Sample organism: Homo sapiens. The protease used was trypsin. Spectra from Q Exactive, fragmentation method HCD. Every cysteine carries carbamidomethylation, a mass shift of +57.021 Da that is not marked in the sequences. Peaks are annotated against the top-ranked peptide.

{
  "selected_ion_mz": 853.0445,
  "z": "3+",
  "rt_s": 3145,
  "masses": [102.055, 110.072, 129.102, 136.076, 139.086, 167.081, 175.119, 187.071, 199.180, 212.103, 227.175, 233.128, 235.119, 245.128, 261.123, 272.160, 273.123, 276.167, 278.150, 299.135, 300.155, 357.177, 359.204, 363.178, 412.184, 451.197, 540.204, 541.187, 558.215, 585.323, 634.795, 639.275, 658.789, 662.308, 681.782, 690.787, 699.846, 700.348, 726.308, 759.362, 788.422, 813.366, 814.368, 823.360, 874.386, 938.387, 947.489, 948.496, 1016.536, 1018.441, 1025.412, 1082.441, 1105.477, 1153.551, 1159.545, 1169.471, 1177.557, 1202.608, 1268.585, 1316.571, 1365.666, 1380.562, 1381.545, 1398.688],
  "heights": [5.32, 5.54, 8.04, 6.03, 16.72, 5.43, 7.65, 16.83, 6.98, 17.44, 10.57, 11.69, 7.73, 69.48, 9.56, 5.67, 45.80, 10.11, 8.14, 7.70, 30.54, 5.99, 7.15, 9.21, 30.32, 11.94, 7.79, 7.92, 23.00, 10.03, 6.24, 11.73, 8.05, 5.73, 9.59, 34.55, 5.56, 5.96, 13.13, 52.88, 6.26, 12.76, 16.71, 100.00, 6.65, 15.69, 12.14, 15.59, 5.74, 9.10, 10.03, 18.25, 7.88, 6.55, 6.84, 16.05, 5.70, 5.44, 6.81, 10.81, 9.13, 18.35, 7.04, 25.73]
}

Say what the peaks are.
imm E at 102.06 | y1 at 175.12 | b2 at 187.07 | internal LL-CO at 199.18 | internal PN at 212.10 | internal LL at 227.18 | a3 at 272.16 | y2 at 276.17 | internal PNS at 299.14 | b3 at 300.16 | y7++ at 412.18 | internal PNSGSD at 558.22 | y5 at 639.28 | y13-CH4SO++ at 658.79 | y6-CH4SO at 662.31 | y13-H2O++ at 681.78 | y13++ at 690.79 | y6 at 726.31 | y7-CH4SO at 759.36 | y7 at 823.36 | y8-CH4SO at 874.39 | y8 at 938.39 | y10-CH4SO at 1018.44 | y9 at 1025.41 | y10 at 1082.44 | y11-CH4SO at 1105.48 | b11-H2O at 1159.55 | y11 at 1169.47 | b11 at 1177.56 | y13-CH4SO at 1316.57 | y13 at 1380.56

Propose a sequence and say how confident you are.
1. GELLGCFGLTEPNSGSDPSSM[Oxidation]ETR (secure)

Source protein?
Glutaryl-CoA dehydrogenase, mitochondrial (GCDH, Q92947), residues 171 to 194.

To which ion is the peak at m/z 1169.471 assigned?
The peak at m/z 1169.471 belongs to y11, i.e. the last 11 residues (SGSDPSSMETR), charge 1+.